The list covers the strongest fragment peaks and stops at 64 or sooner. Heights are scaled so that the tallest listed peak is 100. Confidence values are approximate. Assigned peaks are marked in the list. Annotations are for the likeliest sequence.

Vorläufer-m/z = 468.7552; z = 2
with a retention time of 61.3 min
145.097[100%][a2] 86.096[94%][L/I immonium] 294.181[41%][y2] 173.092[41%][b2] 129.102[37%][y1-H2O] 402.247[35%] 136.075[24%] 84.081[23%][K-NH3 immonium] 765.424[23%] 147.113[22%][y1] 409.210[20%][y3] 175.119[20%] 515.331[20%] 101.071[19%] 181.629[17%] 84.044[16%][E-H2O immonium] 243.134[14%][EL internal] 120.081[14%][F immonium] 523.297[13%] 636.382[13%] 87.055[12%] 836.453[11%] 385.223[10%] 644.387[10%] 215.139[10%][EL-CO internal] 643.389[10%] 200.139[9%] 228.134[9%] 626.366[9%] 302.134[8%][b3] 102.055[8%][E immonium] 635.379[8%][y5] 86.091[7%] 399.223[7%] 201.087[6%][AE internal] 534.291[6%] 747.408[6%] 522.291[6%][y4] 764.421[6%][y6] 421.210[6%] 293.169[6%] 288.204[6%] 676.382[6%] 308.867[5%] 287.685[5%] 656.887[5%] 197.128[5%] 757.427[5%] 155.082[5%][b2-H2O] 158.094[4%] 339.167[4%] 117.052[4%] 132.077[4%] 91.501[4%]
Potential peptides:
1. TAELIDFK - 99%
Mods: none
Mass error: -0.6 ppm
Share of listed intensity explained: 57%
Residues the ladder does not order: T1-A2
Likely interfering peptide: YKELINQLNIR (3+), giving y1 175.119, y2 288.204, y3 402.247, b3 421.210, y4 515.331, b4 534.291, y5 643.389, y6 757.427

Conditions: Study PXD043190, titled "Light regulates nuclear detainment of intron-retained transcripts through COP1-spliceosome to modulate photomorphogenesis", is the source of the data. The origin of the sample is Arabidopsis thaliana. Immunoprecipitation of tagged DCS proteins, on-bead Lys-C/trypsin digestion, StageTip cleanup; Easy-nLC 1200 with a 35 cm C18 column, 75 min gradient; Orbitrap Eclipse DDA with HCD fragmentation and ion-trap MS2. Experimental condition: genotype: DCS3 overexpression (HA tag); treatment: immunoprecipitation bait DCS3 (HA tag). Digested with trypsin. Fragmentation by HCD.